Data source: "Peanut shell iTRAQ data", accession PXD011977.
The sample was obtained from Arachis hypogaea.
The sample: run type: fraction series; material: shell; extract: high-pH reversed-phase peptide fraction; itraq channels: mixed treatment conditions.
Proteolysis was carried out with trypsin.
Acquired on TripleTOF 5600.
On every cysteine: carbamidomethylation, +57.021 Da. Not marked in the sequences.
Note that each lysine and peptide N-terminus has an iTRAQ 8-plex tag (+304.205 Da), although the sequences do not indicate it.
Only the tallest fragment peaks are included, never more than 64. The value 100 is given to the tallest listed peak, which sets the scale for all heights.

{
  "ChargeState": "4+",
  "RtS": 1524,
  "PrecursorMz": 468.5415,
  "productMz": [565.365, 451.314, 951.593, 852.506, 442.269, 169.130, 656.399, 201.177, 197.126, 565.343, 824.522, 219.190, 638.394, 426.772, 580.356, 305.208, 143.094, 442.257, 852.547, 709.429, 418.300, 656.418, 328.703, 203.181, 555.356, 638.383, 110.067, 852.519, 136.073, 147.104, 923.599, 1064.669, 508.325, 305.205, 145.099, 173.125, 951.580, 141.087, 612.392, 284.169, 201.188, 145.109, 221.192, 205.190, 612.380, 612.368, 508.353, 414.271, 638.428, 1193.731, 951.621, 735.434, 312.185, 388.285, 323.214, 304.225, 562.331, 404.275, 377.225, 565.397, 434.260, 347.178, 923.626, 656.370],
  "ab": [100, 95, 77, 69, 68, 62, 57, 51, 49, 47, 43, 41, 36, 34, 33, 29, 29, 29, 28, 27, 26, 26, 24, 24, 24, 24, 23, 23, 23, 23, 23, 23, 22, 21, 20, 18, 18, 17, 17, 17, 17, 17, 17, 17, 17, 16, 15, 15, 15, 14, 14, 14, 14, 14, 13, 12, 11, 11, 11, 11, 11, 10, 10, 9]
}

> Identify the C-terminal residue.
K = lysine.

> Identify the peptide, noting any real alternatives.
HLTPVVLELGGK
Estimated confidence: high, 99%

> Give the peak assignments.
565.37 = y(3), 451.31 = y(1), 951.59 = b(6), 442.27 = b(1), 656.40 = b(3), 824.52 = a(5), 638.39 = b(3)-18, 426.77 = b(5)^2, 328.70 = b(3)^2, 555.36 = b(2), 852.52 = b(5), 1064.67 = b(7), 414.27 = a(1), 1193.73 = b(8), 735.43 = b(4)-18, 377.23 = b(4)^2